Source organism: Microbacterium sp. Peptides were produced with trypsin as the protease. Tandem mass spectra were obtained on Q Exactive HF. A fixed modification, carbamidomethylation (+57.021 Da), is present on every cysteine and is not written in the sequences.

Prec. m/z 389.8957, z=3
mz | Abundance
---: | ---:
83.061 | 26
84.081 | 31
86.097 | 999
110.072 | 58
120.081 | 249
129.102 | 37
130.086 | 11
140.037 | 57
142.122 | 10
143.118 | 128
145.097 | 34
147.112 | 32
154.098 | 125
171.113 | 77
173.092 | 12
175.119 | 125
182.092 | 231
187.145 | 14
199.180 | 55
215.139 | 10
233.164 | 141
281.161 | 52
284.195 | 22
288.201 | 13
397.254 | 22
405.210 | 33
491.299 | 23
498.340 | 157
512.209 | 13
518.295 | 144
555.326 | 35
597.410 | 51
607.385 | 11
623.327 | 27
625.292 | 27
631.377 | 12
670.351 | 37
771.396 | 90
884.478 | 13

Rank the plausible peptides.
LGLITDGTHIK - 99%

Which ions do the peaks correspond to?
84.081 is Imm-K-NH3; 86.097 is Imm-L/I; 110.072 is Imm-H; 129.102 is y1-H2O; 130.086 is y1-NH3; 143.118 is a2; 147.112 is y1; 171.113 is b2; 187.145 is internal IT-CO; 215.139 is internal IT; 284.195 is b3; 397.254 is y3; 555.326 is y5; 670.351 is y6; 771.396 is y7; 884.478 is y8

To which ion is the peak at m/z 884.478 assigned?
The ion y8 accounts for m/z 884.478: the last 8 residues (ITDGTHIK), charge 1+.

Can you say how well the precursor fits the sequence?
The calculated m/z comes out at 389.8959, for an error of -0.6 ppm.

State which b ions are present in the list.
b2 and b3.